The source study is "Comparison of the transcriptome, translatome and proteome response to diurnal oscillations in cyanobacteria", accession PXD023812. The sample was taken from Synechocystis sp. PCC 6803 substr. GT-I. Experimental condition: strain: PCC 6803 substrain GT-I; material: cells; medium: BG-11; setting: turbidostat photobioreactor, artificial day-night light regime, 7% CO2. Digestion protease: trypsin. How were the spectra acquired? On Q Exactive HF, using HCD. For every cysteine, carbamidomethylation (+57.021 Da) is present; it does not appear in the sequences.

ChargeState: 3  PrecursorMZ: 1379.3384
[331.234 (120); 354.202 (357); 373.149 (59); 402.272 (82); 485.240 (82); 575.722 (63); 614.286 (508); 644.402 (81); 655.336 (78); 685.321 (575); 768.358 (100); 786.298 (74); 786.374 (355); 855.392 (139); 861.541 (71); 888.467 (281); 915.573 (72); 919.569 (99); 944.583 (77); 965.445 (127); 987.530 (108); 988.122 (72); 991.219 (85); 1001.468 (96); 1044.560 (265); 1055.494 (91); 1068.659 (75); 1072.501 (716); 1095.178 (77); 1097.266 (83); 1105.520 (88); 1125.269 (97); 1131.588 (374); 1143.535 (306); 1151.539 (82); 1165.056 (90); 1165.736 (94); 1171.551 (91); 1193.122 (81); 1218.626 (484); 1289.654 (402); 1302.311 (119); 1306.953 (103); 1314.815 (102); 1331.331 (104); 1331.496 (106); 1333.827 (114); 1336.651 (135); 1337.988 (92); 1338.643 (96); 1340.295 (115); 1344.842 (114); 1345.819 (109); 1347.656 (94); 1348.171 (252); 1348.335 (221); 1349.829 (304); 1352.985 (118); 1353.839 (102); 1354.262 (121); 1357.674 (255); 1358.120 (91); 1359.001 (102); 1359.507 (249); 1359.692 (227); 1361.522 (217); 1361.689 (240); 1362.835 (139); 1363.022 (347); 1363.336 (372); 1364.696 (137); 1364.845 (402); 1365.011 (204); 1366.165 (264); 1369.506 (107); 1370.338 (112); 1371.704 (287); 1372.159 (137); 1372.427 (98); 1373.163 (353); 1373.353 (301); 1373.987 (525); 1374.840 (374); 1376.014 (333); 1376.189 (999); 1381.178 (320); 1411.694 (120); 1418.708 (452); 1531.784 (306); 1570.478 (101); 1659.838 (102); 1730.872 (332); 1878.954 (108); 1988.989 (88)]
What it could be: {"[+26.0157]-VLDMEATSQAAGELAGFGIENQFAQLEASSGVEDELAALK": "90%"}
Monoisotopic mass: 4134.9943 Da | Precursor error: -0.2 ppm | Order not shown by the fragments: V1-D3, S8-Q9, G12-L14, A15-F23, E33-D34, E35-L36, A38-K40
Matched peaks:
m/z 331.23: y3+
m/z 354.20: b3+
m/z 402.27: y4+
m/z 485.24: b4+
m/z 614.29: b5+
m/z 644.40: y6+
m/z 685.32: b6+
m/z 768.36: b7-H2O+
m/z 786.37: b7+
m/z 855.39: b8-H2O+
m/z 888.47: y8+
m/z 987.53: y9+
m/z 1001.47: b9+
m/z 1044.56: y10+
m/z 1072.50: b10+
m/z 1131.59: y11+
m/z 1143.54: b11+
m/z 1218.63: y12+
m/z 1289.65: y13+
m/z 1338.64: y26-H2O++
m/z 1347.66: y26++
m/z 1373.35: parent-H2O+++
m/z 1418.71: y14+
m/z 1531.78: y15+
m/z 1659.84: y16+
m/z 1730.87: y17+
m/z 1988.99: y19-NH3+